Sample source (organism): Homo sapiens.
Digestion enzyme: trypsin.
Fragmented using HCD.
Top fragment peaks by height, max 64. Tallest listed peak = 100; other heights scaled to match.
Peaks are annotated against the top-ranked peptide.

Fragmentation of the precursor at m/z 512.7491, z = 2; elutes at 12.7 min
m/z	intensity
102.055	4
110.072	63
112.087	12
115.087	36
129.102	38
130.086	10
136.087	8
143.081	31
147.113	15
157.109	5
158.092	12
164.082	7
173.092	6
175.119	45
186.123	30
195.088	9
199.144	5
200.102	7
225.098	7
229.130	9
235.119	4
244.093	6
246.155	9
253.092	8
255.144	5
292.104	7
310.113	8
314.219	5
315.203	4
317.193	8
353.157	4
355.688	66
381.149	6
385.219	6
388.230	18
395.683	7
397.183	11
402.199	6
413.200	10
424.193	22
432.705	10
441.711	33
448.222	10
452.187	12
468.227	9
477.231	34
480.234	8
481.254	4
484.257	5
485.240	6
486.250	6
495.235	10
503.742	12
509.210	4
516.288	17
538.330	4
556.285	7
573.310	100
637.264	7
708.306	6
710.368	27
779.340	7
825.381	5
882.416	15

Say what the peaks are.
y1 +R (175.119); y2 +A (246.155); y3 +A (317.193); y4 +A (388.230); y5 +Q (516.288); y6 +G (573.310); y7 +H (710.368); y7²⁺ (355.688); y8²⁺ +D (413.200); y9 +G (882.416); y9²⁺ (441.711); y10²⁺ +A (477.231); b2 +AA (143.081); b3 +G (200.102); b5 +DH (452.187); b6 +G (509.210); b7 +Q (637.264); b8 +A (708.306); b9 +A (779.340); y1-H2O (157.109); y1-NH3 (158.092); y2-NH3 (229.130); y6-NH3 (556.285); y9-H2O²⁺ (432.705); y10-H2O²⁺ (468.227); a2 (115.087); a5 (424.193); precursor-H2O²⁺ (503.742); internal HG (195.088); internal DH-CO (225.098); internal AGD (244.093); internal DH (253.092); internal GDH (310.113); internal AGDH (381.149); H immonium (110.072); R-NH3 immonium (112.087)

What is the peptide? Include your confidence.
AAGDHGQAAAR, very strong, 99%

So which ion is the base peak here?
Peak at m/z 573.310, assigned y6: the last 6 residues (GQAAAR), charge 1+.

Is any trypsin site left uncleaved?
None were missed.

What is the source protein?
Testis-specific Y-encoded-like protein 5 (TSPYL5, Q86VY4), residues 93 to 103.

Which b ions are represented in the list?
b2, b3, b5, b6, b7, b8 and b9.